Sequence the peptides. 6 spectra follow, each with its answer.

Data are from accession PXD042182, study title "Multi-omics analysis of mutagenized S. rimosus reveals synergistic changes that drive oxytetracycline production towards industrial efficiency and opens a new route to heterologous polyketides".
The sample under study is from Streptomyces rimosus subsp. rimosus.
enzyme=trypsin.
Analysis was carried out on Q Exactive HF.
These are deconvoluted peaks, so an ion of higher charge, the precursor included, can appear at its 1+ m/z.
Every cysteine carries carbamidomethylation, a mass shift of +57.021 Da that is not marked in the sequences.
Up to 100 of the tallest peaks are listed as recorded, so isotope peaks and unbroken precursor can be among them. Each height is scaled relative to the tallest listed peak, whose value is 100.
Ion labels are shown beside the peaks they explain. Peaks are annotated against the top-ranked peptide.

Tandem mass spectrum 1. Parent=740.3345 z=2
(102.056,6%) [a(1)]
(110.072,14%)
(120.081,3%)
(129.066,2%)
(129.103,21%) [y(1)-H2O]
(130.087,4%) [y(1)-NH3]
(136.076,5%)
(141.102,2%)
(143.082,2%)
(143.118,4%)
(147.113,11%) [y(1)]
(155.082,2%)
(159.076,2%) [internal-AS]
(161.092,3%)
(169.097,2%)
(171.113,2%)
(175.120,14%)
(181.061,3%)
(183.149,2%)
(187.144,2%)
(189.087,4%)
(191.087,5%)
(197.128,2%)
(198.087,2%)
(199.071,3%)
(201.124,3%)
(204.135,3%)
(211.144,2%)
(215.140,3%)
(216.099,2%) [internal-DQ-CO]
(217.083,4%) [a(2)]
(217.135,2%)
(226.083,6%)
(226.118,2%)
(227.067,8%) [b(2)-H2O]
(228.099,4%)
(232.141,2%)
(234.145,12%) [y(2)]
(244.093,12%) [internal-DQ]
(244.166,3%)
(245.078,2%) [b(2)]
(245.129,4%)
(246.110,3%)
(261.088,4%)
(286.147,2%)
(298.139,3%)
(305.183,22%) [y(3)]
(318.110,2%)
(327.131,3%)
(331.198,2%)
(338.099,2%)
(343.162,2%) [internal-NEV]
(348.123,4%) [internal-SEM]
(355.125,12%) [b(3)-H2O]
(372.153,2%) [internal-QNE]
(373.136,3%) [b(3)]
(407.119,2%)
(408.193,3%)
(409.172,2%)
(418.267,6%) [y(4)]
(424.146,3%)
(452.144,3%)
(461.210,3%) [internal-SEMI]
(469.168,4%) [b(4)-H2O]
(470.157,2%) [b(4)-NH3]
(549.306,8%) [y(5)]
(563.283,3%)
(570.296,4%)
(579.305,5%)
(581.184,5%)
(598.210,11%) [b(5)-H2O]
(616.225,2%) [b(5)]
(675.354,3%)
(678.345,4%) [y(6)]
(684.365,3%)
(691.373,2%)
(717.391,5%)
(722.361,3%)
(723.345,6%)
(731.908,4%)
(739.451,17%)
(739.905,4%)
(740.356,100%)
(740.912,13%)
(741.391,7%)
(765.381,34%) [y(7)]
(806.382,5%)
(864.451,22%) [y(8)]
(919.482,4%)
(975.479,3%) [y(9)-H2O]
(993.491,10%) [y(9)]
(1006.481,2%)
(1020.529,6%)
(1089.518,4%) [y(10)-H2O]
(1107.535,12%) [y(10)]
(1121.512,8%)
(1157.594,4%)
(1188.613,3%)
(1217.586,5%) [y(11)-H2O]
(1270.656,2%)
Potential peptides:
  EDQNEVSEMIASK | 99%
Chemical formula: C59H98N16O26S; Share of listed intensity explained: 42%; Backbone bonds with an ion: 11 of 12; Protein: Glycine betaine/carnitine transport binding protein GbuC (gbuC, A0ABY3Z0F1); Position in protein: 290-302; Measured neutral mass: 1478.654 Da

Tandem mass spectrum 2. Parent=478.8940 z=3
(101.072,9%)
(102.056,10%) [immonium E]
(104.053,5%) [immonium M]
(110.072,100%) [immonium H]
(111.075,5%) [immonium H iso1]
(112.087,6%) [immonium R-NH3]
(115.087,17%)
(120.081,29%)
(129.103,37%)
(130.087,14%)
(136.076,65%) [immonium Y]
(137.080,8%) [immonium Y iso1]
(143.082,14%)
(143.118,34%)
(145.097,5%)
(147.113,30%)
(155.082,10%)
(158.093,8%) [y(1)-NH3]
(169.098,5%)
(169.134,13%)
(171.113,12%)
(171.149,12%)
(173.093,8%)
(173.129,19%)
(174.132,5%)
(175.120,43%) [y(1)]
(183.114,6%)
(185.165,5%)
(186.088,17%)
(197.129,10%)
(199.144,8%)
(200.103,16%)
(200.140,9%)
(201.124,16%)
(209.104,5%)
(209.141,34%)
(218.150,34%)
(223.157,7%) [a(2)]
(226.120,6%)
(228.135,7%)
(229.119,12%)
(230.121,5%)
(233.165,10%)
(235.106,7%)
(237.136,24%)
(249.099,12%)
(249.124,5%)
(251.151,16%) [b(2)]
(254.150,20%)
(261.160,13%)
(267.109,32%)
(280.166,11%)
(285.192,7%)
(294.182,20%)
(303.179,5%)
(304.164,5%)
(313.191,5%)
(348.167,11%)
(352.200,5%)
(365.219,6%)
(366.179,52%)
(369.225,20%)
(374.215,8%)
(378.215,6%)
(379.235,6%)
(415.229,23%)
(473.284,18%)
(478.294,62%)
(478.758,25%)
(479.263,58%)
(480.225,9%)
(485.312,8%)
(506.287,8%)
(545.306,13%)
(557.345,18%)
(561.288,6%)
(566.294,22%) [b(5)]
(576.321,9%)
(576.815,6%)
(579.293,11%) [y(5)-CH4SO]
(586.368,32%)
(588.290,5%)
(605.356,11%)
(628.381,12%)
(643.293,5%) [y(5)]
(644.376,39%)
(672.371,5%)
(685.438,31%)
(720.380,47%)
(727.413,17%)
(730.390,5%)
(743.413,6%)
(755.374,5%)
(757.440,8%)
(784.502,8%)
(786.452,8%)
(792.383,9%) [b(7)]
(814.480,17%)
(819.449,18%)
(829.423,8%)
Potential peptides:
  HLLSDPEYGTM[Oxidation]R | 90%
Chemical formula: C61H95N17O21S; Share of listed intensity explained: 20%; Backbone bonds with an ion: 4 of 11; Protein: Alkyl hydroperoxide reductase AhpD (ahpD2, A0ABY3Z023); Position in protein: 89-100; Measured neutral mass: 1433.660 Da

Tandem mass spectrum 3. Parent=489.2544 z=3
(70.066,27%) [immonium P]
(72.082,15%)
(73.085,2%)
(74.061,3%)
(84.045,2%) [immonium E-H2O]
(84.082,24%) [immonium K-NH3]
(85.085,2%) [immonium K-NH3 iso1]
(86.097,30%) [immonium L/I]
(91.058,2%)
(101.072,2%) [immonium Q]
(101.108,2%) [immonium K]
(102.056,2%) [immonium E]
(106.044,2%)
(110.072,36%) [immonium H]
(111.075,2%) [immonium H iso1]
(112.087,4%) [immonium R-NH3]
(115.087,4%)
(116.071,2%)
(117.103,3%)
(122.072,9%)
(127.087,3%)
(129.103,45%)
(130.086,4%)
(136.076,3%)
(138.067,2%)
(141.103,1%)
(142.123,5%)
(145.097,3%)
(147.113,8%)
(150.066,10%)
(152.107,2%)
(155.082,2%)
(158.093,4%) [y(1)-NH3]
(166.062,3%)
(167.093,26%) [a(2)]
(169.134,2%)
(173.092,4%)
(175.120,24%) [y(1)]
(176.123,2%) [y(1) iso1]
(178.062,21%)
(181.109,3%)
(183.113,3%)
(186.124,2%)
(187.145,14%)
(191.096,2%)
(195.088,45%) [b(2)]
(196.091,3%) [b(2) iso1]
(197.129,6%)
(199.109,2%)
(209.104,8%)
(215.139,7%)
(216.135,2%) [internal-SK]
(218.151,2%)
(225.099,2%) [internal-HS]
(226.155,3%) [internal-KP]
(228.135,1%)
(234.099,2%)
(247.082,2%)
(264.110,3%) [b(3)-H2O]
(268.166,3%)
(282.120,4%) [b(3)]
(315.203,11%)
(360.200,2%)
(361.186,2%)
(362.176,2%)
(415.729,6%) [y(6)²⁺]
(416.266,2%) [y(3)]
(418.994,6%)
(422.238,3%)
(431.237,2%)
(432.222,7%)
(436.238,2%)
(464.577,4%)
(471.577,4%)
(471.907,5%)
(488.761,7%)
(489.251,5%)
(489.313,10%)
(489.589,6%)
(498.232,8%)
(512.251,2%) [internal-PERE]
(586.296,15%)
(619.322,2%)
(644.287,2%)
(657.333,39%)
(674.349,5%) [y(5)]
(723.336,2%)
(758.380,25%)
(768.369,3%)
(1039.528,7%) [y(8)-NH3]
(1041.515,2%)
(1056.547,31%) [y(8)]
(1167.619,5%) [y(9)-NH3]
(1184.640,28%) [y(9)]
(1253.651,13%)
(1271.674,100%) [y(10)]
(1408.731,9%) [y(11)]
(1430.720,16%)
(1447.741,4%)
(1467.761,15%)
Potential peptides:
  GHSKPEREEQLR | 99%
Chemical formula: C60H100N22O21; Share of listed intensity explained: 50%; Backbone bonds with an ion: 8 of 11; Protein: Multifunctional 2-oxoglutarate metabolism enzyme (kgd, A0ABY3YYC2); Position in protein: 533-544; Measured neutral mass: 1464.741 Da

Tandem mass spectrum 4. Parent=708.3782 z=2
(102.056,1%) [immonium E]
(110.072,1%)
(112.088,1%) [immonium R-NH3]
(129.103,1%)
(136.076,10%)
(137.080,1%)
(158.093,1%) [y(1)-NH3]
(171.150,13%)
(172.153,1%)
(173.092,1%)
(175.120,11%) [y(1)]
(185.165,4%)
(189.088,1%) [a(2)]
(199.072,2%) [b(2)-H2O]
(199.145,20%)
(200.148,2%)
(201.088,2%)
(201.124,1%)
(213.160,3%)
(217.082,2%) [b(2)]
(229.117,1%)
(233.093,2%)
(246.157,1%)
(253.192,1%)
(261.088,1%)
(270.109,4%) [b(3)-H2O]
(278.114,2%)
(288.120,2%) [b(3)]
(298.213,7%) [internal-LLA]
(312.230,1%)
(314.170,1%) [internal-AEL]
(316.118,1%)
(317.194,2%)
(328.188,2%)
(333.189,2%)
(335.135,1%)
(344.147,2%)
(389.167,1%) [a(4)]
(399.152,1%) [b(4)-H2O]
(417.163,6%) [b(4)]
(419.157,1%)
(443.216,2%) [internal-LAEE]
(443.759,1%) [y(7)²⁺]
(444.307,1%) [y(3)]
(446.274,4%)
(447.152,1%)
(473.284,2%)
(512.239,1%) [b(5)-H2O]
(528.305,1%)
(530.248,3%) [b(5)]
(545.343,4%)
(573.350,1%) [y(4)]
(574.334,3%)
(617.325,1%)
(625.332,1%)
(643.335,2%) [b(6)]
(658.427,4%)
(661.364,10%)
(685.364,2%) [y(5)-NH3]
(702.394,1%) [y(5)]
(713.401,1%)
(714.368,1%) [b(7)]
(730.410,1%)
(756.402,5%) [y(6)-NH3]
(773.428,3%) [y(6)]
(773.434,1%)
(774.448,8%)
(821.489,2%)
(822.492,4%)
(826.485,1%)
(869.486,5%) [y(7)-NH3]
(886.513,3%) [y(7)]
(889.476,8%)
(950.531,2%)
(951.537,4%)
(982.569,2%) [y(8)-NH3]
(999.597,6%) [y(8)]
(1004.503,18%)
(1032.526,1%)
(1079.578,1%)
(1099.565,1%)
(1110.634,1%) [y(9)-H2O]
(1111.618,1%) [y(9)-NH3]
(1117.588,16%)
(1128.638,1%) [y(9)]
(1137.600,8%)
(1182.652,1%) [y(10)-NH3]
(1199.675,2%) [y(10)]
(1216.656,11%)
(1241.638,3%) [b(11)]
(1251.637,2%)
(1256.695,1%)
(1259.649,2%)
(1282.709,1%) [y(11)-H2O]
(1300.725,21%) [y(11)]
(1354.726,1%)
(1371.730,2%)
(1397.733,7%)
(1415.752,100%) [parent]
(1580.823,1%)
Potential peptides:
  DTAELLAEELRR | 99%
Chemical formula: C59H102N18O22; Share of listed intensity explained: 50%; Backbone bonds with an ion: 10 of 11; Protein: Glucose-6-phosphate dehydrogenase subunit (SRIMR7_31465, A0ABY3Z8Q1); Position in protein: 277-288; Measured neutral mass: 1414.742 Da

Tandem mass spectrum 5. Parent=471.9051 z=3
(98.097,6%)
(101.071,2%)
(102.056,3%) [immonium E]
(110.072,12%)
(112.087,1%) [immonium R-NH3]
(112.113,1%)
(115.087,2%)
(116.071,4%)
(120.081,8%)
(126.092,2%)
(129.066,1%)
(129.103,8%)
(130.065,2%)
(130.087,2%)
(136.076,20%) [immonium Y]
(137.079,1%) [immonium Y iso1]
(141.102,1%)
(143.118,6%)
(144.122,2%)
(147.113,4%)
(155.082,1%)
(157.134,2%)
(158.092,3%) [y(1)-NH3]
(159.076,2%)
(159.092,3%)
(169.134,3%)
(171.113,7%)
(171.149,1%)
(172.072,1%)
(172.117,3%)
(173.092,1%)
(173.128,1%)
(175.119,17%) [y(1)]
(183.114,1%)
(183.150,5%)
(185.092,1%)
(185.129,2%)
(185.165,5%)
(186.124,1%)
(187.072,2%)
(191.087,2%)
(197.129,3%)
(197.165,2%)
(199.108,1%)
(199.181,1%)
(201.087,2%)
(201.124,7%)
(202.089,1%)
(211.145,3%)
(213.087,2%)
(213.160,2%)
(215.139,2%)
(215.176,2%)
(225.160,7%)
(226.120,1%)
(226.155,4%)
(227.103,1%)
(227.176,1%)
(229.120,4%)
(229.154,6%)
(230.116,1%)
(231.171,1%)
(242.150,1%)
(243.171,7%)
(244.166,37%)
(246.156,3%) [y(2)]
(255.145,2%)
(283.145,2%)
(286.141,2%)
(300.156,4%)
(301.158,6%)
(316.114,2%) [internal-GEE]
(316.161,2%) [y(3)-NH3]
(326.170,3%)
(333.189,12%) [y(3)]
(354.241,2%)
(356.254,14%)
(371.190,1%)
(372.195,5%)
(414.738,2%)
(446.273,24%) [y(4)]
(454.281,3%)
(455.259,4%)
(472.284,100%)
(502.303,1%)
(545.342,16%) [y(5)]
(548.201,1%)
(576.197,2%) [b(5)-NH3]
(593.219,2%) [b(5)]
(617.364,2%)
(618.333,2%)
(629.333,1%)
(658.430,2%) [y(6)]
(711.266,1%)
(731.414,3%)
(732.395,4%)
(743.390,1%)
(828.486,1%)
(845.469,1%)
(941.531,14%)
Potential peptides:
  YNGEEYLVLSAR | 99%
Chemical formula: C63H96N16O21; Share of listed intensity explained: 22%; Backbone bonds with an ion: 7 of 11; Protein: Co-chaperonin GroES (groS1, A0ABY3Z3U8); Position in protein: 83-94; Measured neutral mass: 1412.693 Da

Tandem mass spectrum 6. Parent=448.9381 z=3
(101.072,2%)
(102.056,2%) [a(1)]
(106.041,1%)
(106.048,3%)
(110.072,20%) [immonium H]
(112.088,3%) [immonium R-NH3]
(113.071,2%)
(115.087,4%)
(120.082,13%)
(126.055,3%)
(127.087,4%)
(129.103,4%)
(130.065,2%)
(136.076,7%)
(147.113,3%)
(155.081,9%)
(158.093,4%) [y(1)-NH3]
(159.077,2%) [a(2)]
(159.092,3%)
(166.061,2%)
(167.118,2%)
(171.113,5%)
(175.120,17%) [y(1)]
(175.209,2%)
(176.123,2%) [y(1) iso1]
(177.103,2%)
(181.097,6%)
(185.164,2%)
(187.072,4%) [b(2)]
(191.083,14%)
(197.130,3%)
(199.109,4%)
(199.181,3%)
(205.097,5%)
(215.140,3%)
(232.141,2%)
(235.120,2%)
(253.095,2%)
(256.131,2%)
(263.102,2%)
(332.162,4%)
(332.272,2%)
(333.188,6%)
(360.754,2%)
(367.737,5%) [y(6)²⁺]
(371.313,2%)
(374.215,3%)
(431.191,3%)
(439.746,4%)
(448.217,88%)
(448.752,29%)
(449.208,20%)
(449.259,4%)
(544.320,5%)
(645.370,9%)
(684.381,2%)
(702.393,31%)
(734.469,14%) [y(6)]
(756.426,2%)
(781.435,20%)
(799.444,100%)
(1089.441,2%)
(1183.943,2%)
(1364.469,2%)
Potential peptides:
  EGIPTLPVLHLR | 90%
Chemical formula: C62H105N17O16; Share of listed intensity explained: 14%; Backbone bonds with an ion: 3 of 11; Protein: Octaprenyl-diphosphate synthase (ispB2, A0ABY3Z4D4); Position in protein: 242-253; Measured neutral mass: 1343.792 Da